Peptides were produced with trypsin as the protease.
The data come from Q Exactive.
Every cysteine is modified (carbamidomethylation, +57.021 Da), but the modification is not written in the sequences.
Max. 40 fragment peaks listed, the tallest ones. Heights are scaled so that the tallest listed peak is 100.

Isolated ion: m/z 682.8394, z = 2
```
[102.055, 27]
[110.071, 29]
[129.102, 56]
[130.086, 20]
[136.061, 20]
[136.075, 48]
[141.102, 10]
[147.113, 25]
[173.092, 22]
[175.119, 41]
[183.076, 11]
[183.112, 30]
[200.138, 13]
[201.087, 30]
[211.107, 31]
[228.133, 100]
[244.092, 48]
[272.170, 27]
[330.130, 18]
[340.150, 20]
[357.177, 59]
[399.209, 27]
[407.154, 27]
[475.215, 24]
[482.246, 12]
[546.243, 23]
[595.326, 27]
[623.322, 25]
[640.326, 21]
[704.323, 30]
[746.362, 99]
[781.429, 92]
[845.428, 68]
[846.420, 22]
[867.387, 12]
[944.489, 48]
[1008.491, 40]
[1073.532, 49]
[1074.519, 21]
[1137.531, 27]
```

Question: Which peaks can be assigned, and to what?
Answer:
175.119	y(1) +R
399.209	y(3) +SH
546.243	y(4) +M(+15.99)
746.362	y(6) +SL
845.428	y(7) +V
1008.491	y(8) +Y
1137.531	y(9) +E
228.133	b(2) +LN
357.177	b(3) +E
482.246	y(4)-64
595.326	y(5)-64
781.429	y(7)-64
944.489	y(8)-64
1073.532	y(9)-64
211.107	b(2)-17
340.150	b(3)-17
200.138	a(2)
244.092	int. NE
407.154	int. NEY
102.055	imm E
110.071	imm H
136.075	imm Y

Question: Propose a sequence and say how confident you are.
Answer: LNEYVSLM(+15.99)SHR 0.90

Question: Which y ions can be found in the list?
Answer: y1, y3, y4, y6, y7, y8 and y9.

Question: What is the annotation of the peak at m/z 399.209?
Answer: m/z 399.209: y(3), the last 3 residues (SHR), charge 1+.

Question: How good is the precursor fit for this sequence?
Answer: theoretical_mz=682.8350; error=+6.5 ppm.